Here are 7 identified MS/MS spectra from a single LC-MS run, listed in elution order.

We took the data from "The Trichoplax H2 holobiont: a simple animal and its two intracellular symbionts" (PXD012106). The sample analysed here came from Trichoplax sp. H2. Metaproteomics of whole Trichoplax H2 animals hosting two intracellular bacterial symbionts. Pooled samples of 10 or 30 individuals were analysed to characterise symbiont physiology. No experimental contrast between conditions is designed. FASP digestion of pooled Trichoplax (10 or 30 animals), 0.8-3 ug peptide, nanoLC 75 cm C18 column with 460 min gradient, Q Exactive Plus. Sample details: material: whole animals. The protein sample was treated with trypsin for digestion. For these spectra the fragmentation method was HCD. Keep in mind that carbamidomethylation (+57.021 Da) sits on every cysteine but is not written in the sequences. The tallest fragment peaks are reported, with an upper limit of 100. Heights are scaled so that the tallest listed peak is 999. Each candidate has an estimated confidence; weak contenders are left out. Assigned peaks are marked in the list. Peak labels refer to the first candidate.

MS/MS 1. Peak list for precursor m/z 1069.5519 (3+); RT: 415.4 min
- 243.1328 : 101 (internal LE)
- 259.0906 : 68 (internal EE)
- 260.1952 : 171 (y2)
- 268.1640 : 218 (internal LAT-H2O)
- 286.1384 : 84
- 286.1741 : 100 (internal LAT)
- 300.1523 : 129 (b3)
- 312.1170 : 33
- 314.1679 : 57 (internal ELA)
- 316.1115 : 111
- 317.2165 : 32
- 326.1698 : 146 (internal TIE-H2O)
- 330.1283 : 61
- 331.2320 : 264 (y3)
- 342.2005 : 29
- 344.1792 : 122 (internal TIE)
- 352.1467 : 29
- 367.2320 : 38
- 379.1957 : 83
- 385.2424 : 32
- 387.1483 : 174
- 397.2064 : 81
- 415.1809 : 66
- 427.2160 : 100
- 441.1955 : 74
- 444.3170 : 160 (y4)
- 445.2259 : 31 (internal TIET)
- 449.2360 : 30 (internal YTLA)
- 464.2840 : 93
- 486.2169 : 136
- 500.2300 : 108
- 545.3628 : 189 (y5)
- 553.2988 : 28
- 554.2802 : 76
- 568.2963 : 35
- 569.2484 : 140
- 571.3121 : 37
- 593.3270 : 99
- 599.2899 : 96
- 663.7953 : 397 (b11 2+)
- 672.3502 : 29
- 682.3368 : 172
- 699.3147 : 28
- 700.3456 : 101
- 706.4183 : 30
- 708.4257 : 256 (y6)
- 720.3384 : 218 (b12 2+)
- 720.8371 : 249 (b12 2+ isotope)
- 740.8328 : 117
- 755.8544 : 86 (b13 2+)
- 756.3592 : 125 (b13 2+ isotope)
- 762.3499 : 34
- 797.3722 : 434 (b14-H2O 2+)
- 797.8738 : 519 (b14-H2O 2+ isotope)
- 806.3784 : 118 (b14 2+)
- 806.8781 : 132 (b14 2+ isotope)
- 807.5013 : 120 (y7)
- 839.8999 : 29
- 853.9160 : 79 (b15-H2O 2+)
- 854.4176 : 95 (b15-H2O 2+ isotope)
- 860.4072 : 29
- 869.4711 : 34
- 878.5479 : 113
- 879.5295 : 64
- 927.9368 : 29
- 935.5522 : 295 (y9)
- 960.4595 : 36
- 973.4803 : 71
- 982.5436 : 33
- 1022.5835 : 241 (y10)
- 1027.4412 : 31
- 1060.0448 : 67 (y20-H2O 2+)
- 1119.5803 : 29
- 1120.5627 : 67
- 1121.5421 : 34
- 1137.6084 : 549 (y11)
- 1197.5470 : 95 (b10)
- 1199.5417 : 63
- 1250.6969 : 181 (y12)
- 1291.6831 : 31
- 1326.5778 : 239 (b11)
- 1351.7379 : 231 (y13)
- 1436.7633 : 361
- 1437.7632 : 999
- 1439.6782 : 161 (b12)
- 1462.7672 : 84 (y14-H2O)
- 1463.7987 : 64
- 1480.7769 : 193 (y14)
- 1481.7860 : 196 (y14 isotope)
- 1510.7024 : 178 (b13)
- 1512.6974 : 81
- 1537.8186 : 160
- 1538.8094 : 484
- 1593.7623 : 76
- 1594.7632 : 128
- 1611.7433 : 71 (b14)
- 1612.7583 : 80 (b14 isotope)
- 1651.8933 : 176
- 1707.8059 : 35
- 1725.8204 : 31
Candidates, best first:
#1 LADLM(ox)EEHLEELATIETLDSGAVYTLALK selected as M+2 99%
Calculated monoisotopic mass: 3203.6159 Da
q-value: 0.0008

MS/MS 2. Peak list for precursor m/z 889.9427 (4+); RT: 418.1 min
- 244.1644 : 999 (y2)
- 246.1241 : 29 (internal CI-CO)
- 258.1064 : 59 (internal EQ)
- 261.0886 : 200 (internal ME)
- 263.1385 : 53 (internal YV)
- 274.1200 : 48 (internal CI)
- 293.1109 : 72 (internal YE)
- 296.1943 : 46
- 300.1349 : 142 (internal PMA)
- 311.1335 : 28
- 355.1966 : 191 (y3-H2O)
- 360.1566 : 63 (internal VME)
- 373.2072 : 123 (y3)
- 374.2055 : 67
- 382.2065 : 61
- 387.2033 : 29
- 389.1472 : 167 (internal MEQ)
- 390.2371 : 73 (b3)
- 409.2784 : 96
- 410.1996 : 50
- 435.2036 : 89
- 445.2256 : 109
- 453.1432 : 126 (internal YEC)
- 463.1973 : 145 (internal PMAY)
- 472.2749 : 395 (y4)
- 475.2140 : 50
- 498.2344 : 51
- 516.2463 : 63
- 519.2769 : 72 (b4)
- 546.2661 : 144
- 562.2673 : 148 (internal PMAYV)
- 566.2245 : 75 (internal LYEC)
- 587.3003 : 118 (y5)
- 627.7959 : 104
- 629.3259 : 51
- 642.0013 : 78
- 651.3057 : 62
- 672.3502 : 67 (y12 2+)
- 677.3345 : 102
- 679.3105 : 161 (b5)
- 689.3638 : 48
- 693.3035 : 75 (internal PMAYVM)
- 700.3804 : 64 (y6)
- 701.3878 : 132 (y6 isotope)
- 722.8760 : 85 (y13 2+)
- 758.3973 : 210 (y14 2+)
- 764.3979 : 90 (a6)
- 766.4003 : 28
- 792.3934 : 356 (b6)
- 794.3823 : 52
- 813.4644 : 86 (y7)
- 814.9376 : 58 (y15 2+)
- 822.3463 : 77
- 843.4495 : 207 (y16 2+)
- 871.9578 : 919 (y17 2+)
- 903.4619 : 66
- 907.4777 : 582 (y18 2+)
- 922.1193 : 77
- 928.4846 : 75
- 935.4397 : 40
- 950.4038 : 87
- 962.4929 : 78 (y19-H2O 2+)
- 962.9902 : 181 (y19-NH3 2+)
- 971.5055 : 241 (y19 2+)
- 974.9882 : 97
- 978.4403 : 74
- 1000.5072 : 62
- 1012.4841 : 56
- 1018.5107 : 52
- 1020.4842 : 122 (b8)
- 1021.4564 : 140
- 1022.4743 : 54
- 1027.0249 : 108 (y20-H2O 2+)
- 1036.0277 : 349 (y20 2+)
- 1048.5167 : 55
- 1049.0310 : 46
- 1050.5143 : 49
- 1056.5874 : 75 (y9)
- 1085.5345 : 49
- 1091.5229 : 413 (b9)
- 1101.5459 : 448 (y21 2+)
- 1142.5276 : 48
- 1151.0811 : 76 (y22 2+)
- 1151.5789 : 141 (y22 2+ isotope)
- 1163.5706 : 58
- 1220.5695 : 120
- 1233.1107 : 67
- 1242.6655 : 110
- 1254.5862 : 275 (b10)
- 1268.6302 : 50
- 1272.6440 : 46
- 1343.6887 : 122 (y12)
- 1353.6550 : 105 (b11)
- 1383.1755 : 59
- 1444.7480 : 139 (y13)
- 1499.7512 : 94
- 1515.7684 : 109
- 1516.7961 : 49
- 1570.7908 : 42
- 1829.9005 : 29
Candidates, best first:
#1 LLYECIPMAYVMEQAGGLATTGEKDILDVEPK selected as M+2 99%
Calculated monoisotopic mass: 3553.7394 Da
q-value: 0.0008

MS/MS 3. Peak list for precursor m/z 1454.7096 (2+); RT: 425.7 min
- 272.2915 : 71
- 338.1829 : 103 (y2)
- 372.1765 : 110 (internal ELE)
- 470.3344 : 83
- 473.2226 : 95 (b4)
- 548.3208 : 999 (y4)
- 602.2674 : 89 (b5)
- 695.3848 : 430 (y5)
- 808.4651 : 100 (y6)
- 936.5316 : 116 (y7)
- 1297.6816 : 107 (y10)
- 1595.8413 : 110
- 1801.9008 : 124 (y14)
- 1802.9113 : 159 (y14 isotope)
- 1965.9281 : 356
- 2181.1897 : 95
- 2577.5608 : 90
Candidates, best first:
#1 TELEEVEIYNNFEDFVQLFPIYR selected as M+1 90%
Calculated monoisotopic mass: 2906.4014 Da
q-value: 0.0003

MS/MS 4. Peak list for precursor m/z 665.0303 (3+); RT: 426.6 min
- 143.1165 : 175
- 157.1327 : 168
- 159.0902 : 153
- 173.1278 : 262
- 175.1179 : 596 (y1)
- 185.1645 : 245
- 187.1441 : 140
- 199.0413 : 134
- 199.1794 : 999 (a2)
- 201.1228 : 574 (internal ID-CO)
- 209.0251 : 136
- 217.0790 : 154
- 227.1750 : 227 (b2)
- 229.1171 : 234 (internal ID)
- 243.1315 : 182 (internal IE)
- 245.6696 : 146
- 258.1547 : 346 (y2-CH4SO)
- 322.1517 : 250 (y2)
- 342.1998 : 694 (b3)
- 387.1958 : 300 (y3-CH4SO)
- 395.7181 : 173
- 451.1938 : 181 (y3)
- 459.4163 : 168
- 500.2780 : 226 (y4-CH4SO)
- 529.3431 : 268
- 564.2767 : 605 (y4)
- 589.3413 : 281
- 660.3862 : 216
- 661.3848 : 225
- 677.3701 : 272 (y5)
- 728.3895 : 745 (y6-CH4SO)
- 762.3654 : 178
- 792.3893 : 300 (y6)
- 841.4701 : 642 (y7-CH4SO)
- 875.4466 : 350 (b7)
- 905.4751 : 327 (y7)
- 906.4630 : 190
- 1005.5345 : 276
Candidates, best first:
#1 LIDLYEQIVIDLIEM(ox)R selected as M+1 99%
Calculated monoisotopic mass: 1991.0649 Da
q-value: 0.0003

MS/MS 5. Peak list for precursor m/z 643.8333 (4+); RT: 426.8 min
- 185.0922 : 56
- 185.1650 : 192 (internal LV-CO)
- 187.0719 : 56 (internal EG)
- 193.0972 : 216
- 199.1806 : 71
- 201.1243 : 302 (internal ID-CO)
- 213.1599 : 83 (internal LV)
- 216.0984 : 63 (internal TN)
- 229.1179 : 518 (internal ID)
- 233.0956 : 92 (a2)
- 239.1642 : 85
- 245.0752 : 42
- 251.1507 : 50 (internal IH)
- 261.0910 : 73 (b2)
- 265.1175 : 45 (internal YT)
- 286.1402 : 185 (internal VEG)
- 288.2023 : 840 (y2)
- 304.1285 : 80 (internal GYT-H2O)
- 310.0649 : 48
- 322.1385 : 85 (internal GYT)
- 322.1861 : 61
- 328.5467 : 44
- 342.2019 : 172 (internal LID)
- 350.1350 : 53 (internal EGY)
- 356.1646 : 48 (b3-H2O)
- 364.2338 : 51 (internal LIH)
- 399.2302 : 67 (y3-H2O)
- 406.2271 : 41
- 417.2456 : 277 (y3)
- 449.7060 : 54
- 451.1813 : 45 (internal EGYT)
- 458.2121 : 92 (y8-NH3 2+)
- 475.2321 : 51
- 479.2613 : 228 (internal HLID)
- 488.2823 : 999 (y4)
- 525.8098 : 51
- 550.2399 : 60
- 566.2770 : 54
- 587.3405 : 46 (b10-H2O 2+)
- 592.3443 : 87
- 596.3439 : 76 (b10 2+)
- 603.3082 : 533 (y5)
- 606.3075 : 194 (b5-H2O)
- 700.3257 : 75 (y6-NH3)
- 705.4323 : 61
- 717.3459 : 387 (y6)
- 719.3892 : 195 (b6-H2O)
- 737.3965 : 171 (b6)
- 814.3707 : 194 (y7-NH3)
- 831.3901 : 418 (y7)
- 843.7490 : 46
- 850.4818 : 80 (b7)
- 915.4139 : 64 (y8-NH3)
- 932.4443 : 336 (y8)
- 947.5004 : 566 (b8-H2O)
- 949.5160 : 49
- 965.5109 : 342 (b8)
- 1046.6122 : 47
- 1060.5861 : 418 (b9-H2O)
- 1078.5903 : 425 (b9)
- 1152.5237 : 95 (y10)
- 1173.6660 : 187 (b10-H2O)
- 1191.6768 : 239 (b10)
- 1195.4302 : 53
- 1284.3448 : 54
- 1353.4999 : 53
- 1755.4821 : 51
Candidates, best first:
#1 EMLIHLIDLLVEGYTNNDAEIR selected as M+1 99%
Calculated monoisotopic mass: 2570.3050 Da
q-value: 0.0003

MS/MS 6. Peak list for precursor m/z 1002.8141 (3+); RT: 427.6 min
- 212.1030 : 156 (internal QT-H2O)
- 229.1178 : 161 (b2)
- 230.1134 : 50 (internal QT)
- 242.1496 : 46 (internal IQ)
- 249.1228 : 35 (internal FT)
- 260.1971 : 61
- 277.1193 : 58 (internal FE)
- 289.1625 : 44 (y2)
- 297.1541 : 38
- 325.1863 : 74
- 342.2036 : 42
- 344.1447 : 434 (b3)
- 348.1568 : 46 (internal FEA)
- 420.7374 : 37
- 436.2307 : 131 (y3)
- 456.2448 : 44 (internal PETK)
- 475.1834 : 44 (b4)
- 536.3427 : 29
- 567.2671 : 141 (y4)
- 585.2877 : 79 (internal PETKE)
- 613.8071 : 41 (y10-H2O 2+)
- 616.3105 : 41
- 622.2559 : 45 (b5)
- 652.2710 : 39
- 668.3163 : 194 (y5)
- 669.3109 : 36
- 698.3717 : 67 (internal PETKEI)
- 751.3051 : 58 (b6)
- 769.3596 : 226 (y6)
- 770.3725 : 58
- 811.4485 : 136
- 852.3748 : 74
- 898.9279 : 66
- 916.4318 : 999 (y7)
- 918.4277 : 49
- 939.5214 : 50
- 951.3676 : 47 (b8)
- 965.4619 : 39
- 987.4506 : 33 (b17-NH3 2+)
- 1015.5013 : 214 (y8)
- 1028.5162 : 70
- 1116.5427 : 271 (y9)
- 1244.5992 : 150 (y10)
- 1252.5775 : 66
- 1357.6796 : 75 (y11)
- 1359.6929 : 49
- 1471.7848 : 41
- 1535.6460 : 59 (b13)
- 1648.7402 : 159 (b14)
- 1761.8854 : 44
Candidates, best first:
#1 DLDMFEAEPETKEIIQTVFTTMFNR selected as M+1 99%
Calculated monoisotopic mass: 3004.4198 Da
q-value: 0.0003

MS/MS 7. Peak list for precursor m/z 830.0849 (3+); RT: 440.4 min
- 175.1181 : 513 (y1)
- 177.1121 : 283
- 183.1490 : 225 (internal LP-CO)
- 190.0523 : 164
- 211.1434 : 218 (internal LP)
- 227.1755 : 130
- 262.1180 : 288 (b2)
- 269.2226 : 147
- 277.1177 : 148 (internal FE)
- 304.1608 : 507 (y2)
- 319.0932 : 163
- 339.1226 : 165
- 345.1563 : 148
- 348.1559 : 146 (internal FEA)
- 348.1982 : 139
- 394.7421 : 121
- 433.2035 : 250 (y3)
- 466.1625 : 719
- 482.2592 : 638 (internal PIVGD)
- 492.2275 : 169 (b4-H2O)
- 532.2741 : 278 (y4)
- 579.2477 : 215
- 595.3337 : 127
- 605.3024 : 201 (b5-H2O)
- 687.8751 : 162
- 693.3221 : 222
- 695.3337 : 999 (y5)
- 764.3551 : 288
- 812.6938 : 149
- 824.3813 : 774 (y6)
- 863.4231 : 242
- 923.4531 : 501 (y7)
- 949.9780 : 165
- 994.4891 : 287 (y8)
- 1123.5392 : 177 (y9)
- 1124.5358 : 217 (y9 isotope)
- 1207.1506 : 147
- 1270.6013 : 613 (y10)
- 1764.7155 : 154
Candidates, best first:
#1 FNFTLPIVGDIFEAVEYVEER selected as M+1 99%
Calculated monoisotopic mass: 2486.2369 Da
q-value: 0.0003